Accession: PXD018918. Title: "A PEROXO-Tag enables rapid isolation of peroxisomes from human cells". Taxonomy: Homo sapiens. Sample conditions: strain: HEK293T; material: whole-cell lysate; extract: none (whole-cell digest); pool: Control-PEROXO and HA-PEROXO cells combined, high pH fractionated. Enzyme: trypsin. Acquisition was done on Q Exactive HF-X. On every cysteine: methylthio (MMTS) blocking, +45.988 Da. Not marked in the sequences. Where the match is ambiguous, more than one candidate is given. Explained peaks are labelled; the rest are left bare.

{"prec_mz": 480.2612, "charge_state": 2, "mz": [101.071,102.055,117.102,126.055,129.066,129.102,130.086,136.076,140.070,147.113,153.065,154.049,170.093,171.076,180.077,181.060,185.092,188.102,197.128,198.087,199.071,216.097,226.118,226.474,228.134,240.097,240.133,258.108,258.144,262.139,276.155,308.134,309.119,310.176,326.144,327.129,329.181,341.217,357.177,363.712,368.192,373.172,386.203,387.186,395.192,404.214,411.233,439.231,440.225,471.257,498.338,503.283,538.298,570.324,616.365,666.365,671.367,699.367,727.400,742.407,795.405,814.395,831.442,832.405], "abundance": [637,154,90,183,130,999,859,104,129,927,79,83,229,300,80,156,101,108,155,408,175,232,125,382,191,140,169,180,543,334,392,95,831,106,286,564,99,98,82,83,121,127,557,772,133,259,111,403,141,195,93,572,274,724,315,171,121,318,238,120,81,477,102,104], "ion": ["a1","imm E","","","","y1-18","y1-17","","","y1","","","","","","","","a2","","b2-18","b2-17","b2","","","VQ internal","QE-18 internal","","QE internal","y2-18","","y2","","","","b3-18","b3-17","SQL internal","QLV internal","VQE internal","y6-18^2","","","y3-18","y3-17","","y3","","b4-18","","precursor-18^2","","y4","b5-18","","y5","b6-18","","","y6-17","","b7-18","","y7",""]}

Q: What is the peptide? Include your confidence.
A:
- QSQLVQEK - 99%

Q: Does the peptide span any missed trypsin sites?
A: Zero missed sites.

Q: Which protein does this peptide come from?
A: Alpha-taxilin (TXLNA, P40222), residues 217 to 224.

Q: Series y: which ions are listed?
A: y1, y2, y3, y4, y5 and y7.